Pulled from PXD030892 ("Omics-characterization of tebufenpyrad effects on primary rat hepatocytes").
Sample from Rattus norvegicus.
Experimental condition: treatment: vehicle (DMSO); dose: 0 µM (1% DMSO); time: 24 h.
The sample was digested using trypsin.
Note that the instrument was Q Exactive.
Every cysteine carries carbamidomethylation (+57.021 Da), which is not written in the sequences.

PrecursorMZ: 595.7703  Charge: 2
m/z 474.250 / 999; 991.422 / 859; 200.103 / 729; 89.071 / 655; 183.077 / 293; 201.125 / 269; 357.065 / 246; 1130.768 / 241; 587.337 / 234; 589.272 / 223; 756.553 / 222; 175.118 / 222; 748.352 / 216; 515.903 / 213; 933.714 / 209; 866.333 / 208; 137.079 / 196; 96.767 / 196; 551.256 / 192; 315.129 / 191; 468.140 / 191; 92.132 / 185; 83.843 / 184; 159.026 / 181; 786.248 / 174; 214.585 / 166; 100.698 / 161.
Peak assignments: y1 at 175.118 | y4 at 474.250 | y5 at 587.337 | y8 at 991.422 | b2 at 200.103 | b3 at 315.129 | b2-NH3 at 183.077
First choice: AQDECLPAMR
Reliability: 99%
Monoisotopic mass: 1189.5220 Da
Precursor error: +3.4 ppm
Matched intensity: 44%
Bonds covered: 5 of 9
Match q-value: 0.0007
Measured neutral mass: 1189.526 Da